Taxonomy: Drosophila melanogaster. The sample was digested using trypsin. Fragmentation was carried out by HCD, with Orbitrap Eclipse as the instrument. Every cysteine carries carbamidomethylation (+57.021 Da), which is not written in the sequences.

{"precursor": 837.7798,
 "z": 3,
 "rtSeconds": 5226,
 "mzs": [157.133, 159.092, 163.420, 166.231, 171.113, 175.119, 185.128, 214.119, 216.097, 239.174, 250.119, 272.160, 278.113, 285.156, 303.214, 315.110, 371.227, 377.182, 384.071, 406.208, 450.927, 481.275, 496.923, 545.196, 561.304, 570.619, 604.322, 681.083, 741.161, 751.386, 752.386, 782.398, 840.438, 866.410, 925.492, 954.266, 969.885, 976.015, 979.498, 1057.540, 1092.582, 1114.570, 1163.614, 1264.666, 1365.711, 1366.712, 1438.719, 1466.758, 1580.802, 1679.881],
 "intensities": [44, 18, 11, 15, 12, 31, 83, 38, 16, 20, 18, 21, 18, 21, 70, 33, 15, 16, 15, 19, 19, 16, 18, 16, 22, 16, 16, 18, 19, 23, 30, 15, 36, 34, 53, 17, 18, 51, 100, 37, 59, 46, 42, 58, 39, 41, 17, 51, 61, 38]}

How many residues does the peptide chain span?
Peptide length = 22 residues.

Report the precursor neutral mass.
2510.318 Da = 3 × (m/z − 1.00728).

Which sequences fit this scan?
* IAVNYTGLVNTTTAILDFWDKR 99%

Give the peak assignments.
  157.133 a2
  159.092 immonium W
  171.113 internal-AV
  175.119 y1
  185.128 b2
  214.119 internal-VN
  216.097 internal-NT
  250.119 internal-NY-28
  272.160 internal-TGL
  278.113 internal-NY
  285.156 internal-AVN
  303.214 y2
  371.227 internal-TGLV
  377.182 internal-VNY
  561.304 b5
  604.322 y4
  751.386 y5
  782.398 y13-17^2+
  840.438 y14^2+
  866.410 y6
  925.492 y16^2+
  976.015 y17^2+
  979.498 y7
  1057.540 y18^2+
  1092.582 y8
  1114.570 y19^2+
  1163.614 y9
  1264.666 y10
  1365.711 y11
  1366.712 y11 M+1
  1466.758 y12
  1580.802 y13
  1679.881 y14